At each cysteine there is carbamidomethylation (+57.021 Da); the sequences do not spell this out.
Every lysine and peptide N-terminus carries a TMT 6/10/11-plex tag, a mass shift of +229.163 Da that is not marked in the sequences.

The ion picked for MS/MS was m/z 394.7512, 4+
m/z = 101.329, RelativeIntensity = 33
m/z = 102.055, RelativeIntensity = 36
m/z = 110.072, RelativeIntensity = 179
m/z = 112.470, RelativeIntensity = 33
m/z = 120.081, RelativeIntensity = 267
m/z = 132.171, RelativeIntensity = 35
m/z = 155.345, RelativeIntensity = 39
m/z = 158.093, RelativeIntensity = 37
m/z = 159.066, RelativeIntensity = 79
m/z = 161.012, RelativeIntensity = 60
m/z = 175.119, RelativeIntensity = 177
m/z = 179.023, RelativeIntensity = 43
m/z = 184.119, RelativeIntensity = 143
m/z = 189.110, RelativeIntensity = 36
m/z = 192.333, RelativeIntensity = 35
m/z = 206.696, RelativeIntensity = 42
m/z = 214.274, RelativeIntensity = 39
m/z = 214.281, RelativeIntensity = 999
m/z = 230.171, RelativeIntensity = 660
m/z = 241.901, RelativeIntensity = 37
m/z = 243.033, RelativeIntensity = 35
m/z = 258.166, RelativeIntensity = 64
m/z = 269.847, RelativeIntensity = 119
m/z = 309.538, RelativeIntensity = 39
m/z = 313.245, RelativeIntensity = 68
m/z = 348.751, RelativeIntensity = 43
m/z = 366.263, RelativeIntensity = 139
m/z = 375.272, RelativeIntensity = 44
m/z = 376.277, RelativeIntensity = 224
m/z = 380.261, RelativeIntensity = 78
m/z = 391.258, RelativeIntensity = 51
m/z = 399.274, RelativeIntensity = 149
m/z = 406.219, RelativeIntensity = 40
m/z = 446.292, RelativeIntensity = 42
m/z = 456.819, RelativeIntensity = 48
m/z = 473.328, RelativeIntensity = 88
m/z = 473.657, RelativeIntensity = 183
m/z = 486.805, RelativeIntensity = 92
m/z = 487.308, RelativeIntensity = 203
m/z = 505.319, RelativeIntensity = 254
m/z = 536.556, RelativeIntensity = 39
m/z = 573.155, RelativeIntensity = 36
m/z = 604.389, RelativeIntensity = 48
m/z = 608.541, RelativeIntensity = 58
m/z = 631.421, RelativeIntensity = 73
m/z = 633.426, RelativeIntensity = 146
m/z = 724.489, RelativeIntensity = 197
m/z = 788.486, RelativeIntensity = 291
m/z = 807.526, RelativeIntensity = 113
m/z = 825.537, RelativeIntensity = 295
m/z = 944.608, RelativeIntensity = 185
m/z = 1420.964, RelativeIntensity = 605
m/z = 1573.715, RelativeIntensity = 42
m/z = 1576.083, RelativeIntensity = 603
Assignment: HKTFVEK (near certain)
Modified residues: only the fixed ones | Mass error: +0.3 ppm
What each peak is: {"immonium E": 102.055, "immonium H": 110.072, "immonium F": 120.081, "b1++": 184.119, "whole tag": 230.171, "y1+": 376.277, "b4++": 486.805, "y2-H2O+": 487.308, "y2+": 505.319, "y3+": 604.389, "b2+": 724.489, "b3-H2O+": 807.526, "b3+": 825.537}

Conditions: Sample origin: Homo sapiens. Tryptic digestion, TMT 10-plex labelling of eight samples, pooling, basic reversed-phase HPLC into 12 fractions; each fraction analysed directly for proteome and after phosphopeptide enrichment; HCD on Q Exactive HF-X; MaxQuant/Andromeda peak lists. Sample details: strain: iPSC line with NKX2-1 GFP and SFTPC tdTomato reporters; material: iPSC-derived alveolar epithelial type 2 cells; genotype: doxycycline-inducible KRAS G12D in AAVS1; extract: whole proteome; tmt mix: doxycycline vs vehicle. The proteins underwent trypsin digestion. The instrument in this experiment was Q Exactive HF-X. Charge deconvolution was applied to those fragments whose charge was readable.